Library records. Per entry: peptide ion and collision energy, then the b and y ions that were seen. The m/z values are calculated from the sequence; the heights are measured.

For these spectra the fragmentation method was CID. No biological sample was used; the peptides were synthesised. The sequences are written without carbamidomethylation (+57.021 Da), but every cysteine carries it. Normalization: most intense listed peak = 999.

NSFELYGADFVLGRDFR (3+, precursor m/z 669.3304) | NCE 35
202.082 : 30 (b2)
322.187 : 140 (y2)
349.151 : 100 (b3)
382.214 : 10 (y6++)
478.193 : 70 (b4)
505.283 : 30 (y8++)
562.796 : 50 (y9++)
591.277 : 70 (b5)
598.315 : 60 (y10++)
626.825 : 599 (y11++)
650.337 : 20 (y5)
708.357 : 719 (y12++)
754.341 : 70 (b6)
764.899 : 549 (y13++)
811.362 : 10 (b7)
829.420 : 909 (y14++)
842.902 : 90 (b15++)
902.954 : 999 (y15++)
946.471 : 60 (y16++)

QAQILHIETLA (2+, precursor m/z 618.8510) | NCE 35
203.139 : 51 (y2)
304.187 : 76 (y3)
328.162 : 38 (b3)
398.732 : 13 (y7++)
433.229 : 38 (y4)
441.246 : 63 (b4)
467.261 : 51 (b8++)
517.785 : 607 (b9++)
519.303 : 51 (y9++)
546.313 : 76 (y5)
554.330 : 63 (b5)
574.327 : 999 (b10++)
683.372 : 101 (y6)
691.389 : 63 (b6)
796.456 : 101 (y7)
804.473 : 63 (b7)
909.540 : 51 (y8)
933.515 : 202 (b8)
1034.563 : 202 (b9)
1037.599 : 63 (y9)

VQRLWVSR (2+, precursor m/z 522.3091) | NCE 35
175.119 : 433 (y1)
228.134 : 180 (b2)
262.151 : 253 (y2)
274.153 : 12 (y4++)
330.695 : 24 (y5++)
342.203 : 60 (b5++)
361.219 : 385 (y3)
384.235 : 349 (b3)
391.737 : 72 (b6++)
408.746 : 265 (y6++)
435.253 : 60 (b7++)
472.775 : 325 (y7++)
497.319 : 265 (b4)
547.299 : 674 (y4)
660.383 : 999 (y5)
683.399 : 433 (b5)
782.467 : 819 (b6)
816.484 : 36 (y6)
869.499 : 819 (b7)

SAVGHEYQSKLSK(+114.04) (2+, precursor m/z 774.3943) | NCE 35
258.145 : 10 (b3)
261.156 : 410 (y1)
291.138 : 60 (b6++)
315.166 : 10 (b4)
348.188 : 879 (y2)
452.225 : 290 (b5)
461.272 : 500 (y3)
480.215 : 110 (b9++)
484.264 : 20 (y7++)
544.262 : 20 (b10++)
548.785 : 10 (y8++)
581.268 : 639 (b6)
589.367 : 410 (y4)
600.804 : 110 (b11++)
617.315 : 759 (y9++)
644.320 : 180 (b12++)
645.826 : 999 (y10++)
676.399 : 689 (y5)
695.360 : 859 (y11++)
730.878 : 250 (y12++)
744.331 : 410 (b7)
804.457 : 180 (y6)
872.390 : 569 (b8)
959.422 : 260 (b9)
967.521 : 999 (y7)
1087.517 : 659 (b10)
1096.563 : 619 (y8)
1200.601 : 470 (b11)
1233.622 : 120 (y9)
1287.633 : 549 (b12)
1290.644 : 230 (y10)
1389.712 : 10 (y11)

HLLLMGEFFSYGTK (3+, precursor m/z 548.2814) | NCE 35
234.626 : 11 (y4++)
239.163 : 11 (b4++)
248.160 : 45 (y2)
251.150 : 22 (b2)
278.142 : 34 (y5++)
304.683 : 34 (b5++)
305.182 : 191 (y3)
333.194 : 101 (b6++)
351.676 : 168 (y6++)
364.234 : 56 (b3)
397.715 : 258 (b7++)
425.211 : 528 (y7++)
468.245 : 303 (y4)
471.249 : 730 (b8++)
477.318 : 348 (b4)
489.732 : 157 (y8++)
518.243 : 359 (y9++)
555.277 : 517 (y5)
583.763 : 101 (y10++)
588.299 : 404 (b10++)
608.359 : 415 (b5)
640.305 : 168 (y11++)
665.380 : 281 (b6)
669.831 : 135 (b11++)
696.847 : 45 (y12++)
698.342 : 303 (b12++)
702.346 : 999 (y6)
748.866 : 236 (b13++)
753.389 : 34 (y13++)
794.423 : 920 (b7)
849.414 : 415 (y7)
941.491 : 292 (b8)
978.457 : 34 (y8)
1035.478 : 56 (y9)

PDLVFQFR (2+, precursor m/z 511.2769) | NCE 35
175.119 : 20 (y1)
213.087 : 270 (b2)
322.187 : 80 (y2)
326.171 : 360 (b3)
405.237 : 10 (y6++)
425.239 : 240 (b4)
450.246 : 160 (y3)
572.308 : 60 (b5)
597.314 : 999 (y4)
696.383 : 430 (y5)
700.366 : 40 (b6)
809.467 : 410 (y6)
847.435 : 20 (b7)
924.494 : 130 (y7)

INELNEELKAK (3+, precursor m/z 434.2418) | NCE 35
228.134 : 90 (b2)
230.168 : 10 (y4++)
357.177 : 40 (b3)
359.211 : 10 (y6++)
416.232 : 220 (y7++)
459.329 : 30 (y4)
470.261 : 10 (b4)
472.774 : 210 (y8++)
537.295 : 559 (y9++)
577.806 : 40 (b10++)
588.372 : 20 (y5)
594.317 : 999 (y10++)

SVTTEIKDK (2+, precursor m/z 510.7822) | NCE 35
147.113 : 20 (y1)
187.108 : 150 (b2)
262.140 : 70 (y2)
288.155 : 70 (b3)
367.208 : 30 (y6++)
389.203 : 20 (b4)
390.235 : 90 (y3)
417.732 : 749 (y7++)
437.729 : 30 (b8++)
467.266 : 70 (y8++)
503.319 : 250 (y4)
518.246 : 20 (b5)
631.330 : 80 (b6)
632.361 : 180 (y5)
733.409 : 320 (y6)
759.425 : 10 (b7)
834.457 : 999 (y7)
874.452 : 140 (b8)

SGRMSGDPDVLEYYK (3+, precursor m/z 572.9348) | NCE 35
260.121 : 10 (b5++)
310.176 : 30 (y2)
346.145 : 100 (b7++)
358.187 : 70 (y5++)
394.671 : 20 (b8++)
407.721 : 90 (y6++)
432.202 : 10 (b4)
452.185 : 200 (b9++)
473.239 : 110 (y3)
501.719 : 789 (b10++)
513.761 : 999 (y8++)
519.234 : 10 (b5)
558.261 : 220 (b11++)
576.256 : 20 (b6)
602.282 : 290 (y4)
622.782 : 80 (b12++)
643.301 : 10 (y11++)
691.283 : 500 (b7)
704.314 : 60 (b13++)
708.821 : 20 (y12++)
715.366 : 549 (y5)
785.846 : 110 (b14++)
786.872 : 30 (y13++)
814.435 : 130 (y6)
815.383 : 50 (y14++)
903.362 : 160 (b9)
929.461 : 60 (y7)
1002.431 : 50 (b10)
1026.514 : 70 (y8)

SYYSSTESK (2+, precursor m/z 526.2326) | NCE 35
234.145 : 20 (y2)
251.103 : 250 (b2)
363.187 : 10 (y3)
401.185 : 50 (y7++)
414.166 : 110 (b3)
464.235 : 30 (y4)
482.717 : 40 (y8++)
501.198 : 80 (b4)
551.267 : 70 (y5)
588.230 : 10 (b5)
638.299 : 290 (y6)
801.362 : 999 (y7)

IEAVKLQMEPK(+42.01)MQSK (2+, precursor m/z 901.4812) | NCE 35
314.171 : 160 (b3)
362.203 : 20 (y3)
413.239 : 120 (b4)
493.244 : 70 (y4)
510.746 : 30 (y8++)
541.334 : 80 (b5)
570.310 : 10 (b10++)
574.776 : 10 (y9++)
631.318 : 20 (y10++)
654.419 : 290 (b6)
655.363 : 70 (b11++)
663.349 : 30 (y5)
695.365 : 390 (y11++)
720.883 : 30 (b12++)
744.899 : 120 (y12++)
760.402 : 999 (y6)
780.418 : 360 (y13++)
782.477 : 200 (b7)
784.912 : 40 (b13++)
828.428 : 70 (b14++)
844.939 : 50 (y14++)
889.445 : 330 (y7)
913.518 : 130 (b8)
1020.485 : 460 (y8)
1042.560 : 420 (b9)
1139.613 : 20 (b10)
1148.544 : 400 (y9)
1261.628 : 799 (y10)
1309.718 : 100 (b11)
1389.723 : 220 (y11)
1440.759 : 100 (b12)
1488.791 : 20 (y12)
1559.828 : 20 (y13)
1568.818 : 70 (b13)
1655.849 : 20 (b14)

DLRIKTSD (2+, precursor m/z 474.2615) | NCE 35
221.077 : 60 (y2)
322.124 : 30 (y3)
360.206 : 10 (y6++)
364.227 : 40 (b6++)
385.219 : 60 (b3)
407.743 : 180 (b7++)
416.748 : 999 (y7++)
450.219 : 20 (y4)
498.303 : 30 (b4)
563.304 : 20 (y5)
626.398 : 190 (b5)
719.405 : 20 (y6)
727.446 : 30 (b6)

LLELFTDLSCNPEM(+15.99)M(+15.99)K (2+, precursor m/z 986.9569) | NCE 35
294.148 : 40 (y2)
356.218 : 70 (b3)
441.184 : 170 (y3)
469.302 : 80 (b4)
570.226 : 60 (y4)
571.238 : 50 (y9++)
616.370 : 110 (b5)
667.279 : 999 (y5)
717.418 : 150 (b6)
752.809 : 30 (y12++)
781.322 : 490 (y6)
809.352 : 110 (y13++)
832.445 : 260 (b7)
873.873 : 110 (y14++)
930.415 : 20 (y15++)
941.353 : 519 (y7)
945.529 : 490 (b8)
1028.385 : 919 (y8)
1032.561 : 210 (b9)
1141.469 : 260 (y9)
1192.592 : 140 (b10)
1256.496 : 250 (y10)
1306.635 : 420 (b11)
1357.543 : 400 (y11)
1403.688 : 20 (b12)
1504.612 : 150 (y12)
1532.730 : 130 (b13)
1617.696 : 40 (y13)
1679.766 : 70 (b14)
1826.801 : 30 (b15)